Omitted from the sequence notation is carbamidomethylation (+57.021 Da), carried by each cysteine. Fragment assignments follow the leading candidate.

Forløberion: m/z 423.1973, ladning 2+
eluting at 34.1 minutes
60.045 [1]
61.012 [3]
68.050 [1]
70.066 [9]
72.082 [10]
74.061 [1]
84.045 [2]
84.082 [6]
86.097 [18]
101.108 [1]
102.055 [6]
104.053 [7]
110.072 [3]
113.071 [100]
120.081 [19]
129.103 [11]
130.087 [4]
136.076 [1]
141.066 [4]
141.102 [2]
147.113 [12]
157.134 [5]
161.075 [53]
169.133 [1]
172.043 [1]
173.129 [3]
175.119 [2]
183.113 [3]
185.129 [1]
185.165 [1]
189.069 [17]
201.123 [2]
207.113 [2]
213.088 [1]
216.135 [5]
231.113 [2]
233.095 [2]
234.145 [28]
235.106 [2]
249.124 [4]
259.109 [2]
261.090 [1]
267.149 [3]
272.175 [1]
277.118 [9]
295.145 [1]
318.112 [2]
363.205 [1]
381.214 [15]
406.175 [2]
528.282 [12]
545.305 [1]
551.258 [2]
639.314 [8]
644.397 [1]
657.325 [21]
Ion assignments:
60.045,immonium S
84.045,immonium E-18
84.082,immonium K-17
101.108,immonium K
102.055,immonium E
104.053,immonium M
120.081,immonium F
129.103,y(1)-18
130.087,y(1)-17
147.113,y(1)
161.075,a(2)
189.069,b(2)
207.113,internal-FS-28
216.135,y(2)-18
233.095,internal-ME-28
234.145,y(2)
235.106,internal-FS
249.124,internal-EF-28
259.109,internal-EF-18
261.090,internal-ME
267.149,internal-FF-28
277.118,internal-EF
295.145,internal-FF
318.112,b(3)
363.205,y(3)-18
381.214,y(3)
528.282,y(4)
639.314,y(5)-18
657.325,y(5)
ID: GMEFFSK
Confidence: 99%
Modified residues: none
Formula: C39H56N8O11S
Monoisotopic mass: 844.3789 Da
Error: +1.3 ppm
Explained intensity: 59%
Bonds covered: 5 of 6
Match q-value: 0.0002
Precursor neutral mass: 844.380 Da
Order not fixed by the main ion series: G1-M2

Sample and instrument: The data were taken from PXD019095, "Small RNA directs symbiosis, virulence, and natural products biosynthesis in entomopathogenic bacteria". The biological material was derived from Photorhabdus laumondii. Protein digestion was performed with trypsin. The data come from Q Exactive.